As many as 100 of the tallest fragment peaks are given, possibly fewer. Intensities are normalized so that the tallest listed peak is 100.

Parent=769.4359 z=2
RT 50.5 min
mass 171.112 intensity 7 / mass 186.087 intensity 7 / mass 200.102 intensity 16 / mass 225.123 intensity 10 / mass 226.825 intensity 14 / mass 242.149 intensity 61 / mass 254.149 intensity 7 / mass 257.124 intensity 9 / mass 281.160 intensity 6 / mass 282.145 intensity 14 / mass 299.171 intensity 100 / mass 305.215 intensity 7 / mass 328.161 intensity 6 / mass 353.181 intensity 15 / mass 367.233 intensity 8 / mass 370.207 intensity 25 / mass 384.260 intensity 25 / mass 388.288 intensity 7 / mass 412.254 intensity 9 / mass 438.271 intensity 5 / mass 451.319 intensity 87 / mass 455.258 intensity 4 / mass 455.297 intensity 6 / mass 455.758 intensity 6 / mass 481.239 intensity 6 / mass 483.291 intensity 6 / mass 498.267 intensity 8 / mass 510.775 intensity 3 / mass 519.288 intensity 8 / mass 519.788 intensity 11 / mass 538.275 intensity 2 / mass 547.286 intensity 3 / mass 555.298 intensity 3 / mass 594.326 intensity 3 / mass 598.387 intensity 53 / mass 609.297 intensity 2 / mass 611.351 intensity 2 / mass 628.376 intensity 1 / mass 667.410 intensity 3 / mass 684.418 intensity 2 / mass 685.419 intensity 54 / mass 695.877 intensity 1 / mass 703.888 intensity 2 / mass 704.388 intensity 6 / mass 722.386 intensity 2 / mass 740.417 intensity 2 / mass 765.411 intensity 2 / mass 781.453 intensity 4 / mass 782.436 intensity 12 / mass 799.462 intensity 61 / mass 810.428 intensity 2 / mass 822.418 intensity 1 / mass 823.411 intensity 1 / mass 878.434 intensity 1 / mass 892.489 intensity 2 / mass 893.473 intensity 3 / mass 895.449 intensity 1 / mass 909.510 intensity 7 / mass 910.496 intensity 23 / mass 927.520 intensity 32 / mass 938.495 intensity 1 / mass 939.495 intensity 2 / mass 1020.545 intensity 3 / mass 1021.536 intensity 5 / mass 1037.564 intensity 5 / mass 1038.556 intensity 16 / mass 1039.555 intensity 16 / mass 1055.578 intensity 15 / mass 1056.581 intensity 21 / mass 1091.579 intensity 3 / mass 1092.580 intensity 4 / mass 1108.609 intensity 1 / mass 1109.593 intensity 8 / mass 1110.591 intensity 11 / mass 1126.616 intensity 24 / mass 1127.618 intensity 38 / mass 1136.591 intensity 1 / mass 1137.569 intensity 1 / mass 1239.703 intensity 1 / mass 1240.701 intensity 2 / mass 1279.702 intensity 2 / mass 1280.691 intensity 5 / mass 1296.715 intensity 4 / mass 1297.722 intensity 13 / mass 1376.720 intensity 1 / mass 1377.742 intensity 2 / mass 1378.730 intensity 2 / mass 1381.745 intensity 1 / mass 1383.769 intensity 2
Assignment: LQGIAQQNSFK[TMTpro]
How sure: 0.99
Alternatives: n/a
Molecular formula: C62[13C]7H113N17[15N]2O20 | Error: -0.8 ppm | Matched intensity: 76% | Backbone bonds with an ion: 9 of 10 | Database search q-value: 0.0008 | Observed mass: 1536.857 Da | Order not fixed by the main ion series: L1-Q2
Peak labels:
171.112: internal-GI
186.087: internal-QG
200.102: internal-AQ
225.123: b2-NH3+
242.149: b2+
257.124: internal-QQ
281.160: b3-H2O+
282.145: b3-NH3+
299.171: b3+
305.215: intact tag
328.161: internal-AQQ
370.207: internal-QGIA
384.260: a4+
412.254: b4+
451.319: y1+
455.258: y5-H2O++
455.297: a5+
483.291: b5+
519.288: y6-H2O++
555.298: y7-NH3++
594.326: b6-NH3+
598.387: y2+
611.351: b6+
667.410: y3-H2O+
685.419: y3+
703.888: y10-H2O++
722.386: b7-NH3+
781.453: y4-H2O+
782.436: y4-NH3+
799.462: y4+
909.510: y5-H2O+
910.496: y5-NH3+
927.520: y5+
1037.564: y6-H2O+
1038.556: y6-NH3+
1039.555: y6-NH3+ M+1
1055.578: y6+
1108.609: y7-H2O+
1109.593: y7-NH3+
1126.616: y7+
1239.703: y8+
1279.702: y9-NH3+
1296.715: y9+

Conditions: The digestion used trypsin. Instrument | Orbitrap Fusion Lumos.